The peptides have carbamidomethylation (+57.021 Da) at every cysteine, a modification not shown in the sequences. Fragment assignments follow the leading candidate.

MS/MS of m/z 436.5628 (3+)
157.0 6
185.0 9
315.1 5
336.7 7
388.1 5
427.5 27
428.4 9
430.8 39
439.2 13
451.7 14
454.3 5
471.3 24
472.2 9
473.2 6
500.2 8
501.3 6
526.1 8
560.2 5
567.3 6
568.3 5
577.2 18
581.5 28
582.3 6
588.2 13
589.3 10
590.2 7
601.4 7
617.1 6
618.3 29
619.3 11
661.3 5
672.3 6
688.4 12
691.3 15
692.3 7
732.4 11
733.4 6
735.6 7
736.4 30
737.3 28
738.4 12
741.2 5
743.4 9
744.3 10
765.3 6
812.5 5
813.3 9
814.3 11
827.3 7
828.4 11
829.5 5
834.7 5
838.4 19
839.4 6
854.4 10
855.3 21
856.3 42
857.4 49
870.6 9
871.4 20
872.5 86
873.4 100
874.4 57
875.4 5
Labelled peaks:
  451.7 y8++
  471.3 z4+
  618.3 z5+ +F
  732.4 z6+ +N
  577.2 c5+
  691.3 c6+ +N
  838.4 c7+ +F
  430.8 prec-H2O+++
What it could be: {"ELYPGNFRPSK": "95%"}
Modifications: none
Elemental formula: C60H90N16O17
Monoisotopic mass: 1306.6670 Da
Error: -0.3 ppm
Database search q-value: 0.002
From protein: NAD-dependent protein deacetylase HST2 (HST2, P53686)
Measured neutral mass: 1306.667 Da
Order not fixed by the main ion series: E1-Y3, P4-G5, R8-K11

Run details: Sample organism: Saccharomyces cerevisiae. Conditions of this sample: material: chromatin fraction. Digestion enzyme: trypsin. Run on Orbitrap Fusion, fragmented with EThcD. Expect fragment mass errors of up to 0.5 m/z.